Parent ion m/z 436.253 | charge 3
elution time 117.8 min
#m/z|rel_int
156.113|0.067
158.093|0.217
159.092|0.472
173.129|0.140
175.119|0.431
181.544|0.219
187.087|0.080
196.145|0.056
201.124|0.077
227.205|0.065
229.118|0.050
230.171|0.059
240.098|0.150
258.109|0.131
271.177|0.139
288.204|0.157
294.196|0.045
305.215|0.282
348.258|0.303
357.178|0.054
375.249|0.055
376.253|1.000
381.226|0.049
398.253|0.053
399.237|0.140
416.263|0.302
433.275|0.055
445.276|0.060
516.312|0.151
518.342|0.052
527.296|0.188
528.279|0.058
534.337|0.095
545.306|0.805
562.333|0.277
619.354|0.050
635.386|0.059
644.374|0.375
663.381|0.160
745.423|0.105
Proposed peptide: [TMTpro]-AWTVEQLR
Reliability: high
Molecular formula: C53[13C]7H96N14[15N]2O16
Calculated monoisotopic mass: 1305.7366 Da
Protein: Peptidyl-prolyl cis-trans isomerase FKBP3 (Fkbp3, Q62446)
Position in protein: 9-16
Protein's organism: Mus musculus
Neutral mass: 1305.737 Da
Stretches of unproven order: none
Peak labels:
- 376.253: b1
- 545.306: y4
- 159.092: imm(W)
- 175.119: y1
- 644.374: y5
- 348.258: a1
- 416.263: y3
- 305.215: tag ion
- 562.333: b2
- 158.093: y1-NH3
- 527.296: y4-H2O
- 663.381: b3
- 288.204: y2
- 240.098: internal EQ-H2O
- 399.237: y3-NH3
- 173.129: internal TV-CO
- 271.177: y2-NH3
- 258.109: internal EQ
- 745.423: y6
- 534.337: a2
- 201.124: internal TV
- 635.386: a3
- 528.279: y4-NH3
- 357.178: internal VEQ
- 398.253: y3-H2O
- 229.118: internal VE

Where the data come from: Taxonomy: Mus musculus. The sample: strain: Ts65Dn x B6C3F1 offspring; material: cerebral cortex synaptic fraction; extract: Triton-insoluble synaptic fraction. The protease here was trypsin. The instrument in this experiment was Orbitrap Fusion.